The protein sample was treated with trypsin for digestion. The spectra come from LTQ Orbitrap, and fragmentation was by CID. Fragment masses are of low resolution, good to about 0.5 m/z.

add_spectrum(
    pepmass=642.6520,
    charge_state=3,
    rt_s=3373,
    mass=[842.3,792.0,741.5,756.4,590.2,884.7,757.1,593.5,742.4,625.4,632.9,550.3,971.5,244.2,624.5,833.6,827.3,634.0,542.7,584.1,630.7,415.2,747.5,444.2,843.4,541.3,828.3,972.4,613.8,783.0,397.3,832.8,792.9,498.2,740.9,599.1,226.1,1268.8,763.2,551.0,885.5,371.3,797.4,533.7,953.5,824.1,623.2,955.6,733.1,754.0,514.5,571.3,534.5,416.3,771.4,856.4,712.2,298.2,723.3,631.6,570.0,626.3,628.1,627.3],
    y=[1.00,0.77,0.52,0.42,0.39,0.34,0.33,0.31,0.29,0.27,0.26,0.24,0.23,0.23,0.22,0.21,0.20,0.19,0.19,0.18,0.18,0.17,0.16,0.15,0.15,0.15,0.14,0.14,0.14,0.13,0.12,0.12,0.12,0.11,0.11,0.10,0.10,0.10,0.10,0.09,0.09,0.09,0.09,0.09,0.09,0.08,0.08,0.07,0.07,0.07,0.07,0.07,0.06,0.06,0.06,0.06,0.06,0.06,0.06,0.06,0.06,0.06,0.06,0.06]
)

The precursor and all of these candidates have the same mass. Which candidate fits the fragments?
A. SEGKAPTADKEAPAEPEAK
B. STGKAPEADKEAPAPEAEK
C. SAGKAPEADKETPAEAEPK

SAGKAPEADKETPAEAEPK, listed as C.

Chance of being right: 0.99
Ions assigned: [(842.3, "y8"), (792.0, "y15 2+"), (741.5, "y7"), (756.4, "y14 2+"), (590.2, "y17 3+"), (884.7, "y17 2+"), (593.5, "b12 2+"), (742.4, "y7 isotope"), (632.9, "b13-H2O 2+"), (550.3, "y10 2+"), (971.5, "y9"), (244.2, "y2"), (827.3, "b9"), (542.7, "b11 2+"), (415.2, "b5"), (747.5, "y14-H2O 2+"), (444.2, "y4"), (843.4, "y8 isotope"), (541.3, "y10-H2O 2+"), (972.4, "y9 isotope"), (613.8, "y18 3+"), (783.0, "y15-H2O 2+"), (397.3, "b5-H2O"), (832.8, "b17-H2O 2+"), (226.1, "y2-H2O"), (371.3, "y7 2+"), (623.2, "b7-H2O"), (955.6, "b10"), (571.3, "y16 3+"), (416.3, "b5 isotope"), (856.4, "y16 2+"), (712.2, "b8"), (723.3, "y7-H2O")]